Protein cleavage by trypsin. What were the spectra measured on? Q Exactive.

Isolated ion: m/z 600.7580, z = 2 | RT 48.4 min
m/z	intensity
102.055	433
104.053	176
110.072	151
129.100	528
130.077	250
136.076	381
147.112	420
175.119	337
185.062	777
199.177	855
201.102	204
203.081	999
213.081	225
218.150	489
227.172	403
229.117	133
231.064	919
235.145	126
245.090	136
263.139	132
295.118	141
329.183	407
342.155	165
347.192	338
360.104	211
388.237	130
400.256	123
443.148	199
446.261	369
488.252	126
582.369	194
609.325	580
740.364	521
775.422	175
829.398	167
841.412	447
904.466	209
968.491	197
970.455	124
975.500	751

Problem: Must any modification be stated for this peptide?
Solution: No.

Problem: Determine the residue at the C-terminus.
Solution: Lysine, i.e. K.

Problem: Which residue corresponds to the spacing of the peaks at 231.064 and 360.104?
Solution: That is a gap of 129.040, so it matches glutamate (E) (residue mass 129.043).

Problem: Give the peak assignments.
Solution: 102.055 = Imm-E, 104.053 = Imm-M, 136.076 = Imm-Y, 147.112 = y1, 218.150 = y2, 229.117 = internal-VE, 231.064 = b2, 235.145 = internal-YV-CO, 263.139 = internal-YV, 329.183 = y3-H2O, 347.192 = y3, 360.104 = b3, 446.261 = y4, 609.325 = y5, 740.364 = y6, 841.412 = y7, 970.455 = y8

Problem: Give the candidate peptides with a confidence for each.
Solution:
  DDETMYVEAK	firm

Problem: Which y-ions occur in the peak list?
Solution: y1, y2, y3, y4, y5, y6, y7 and y8.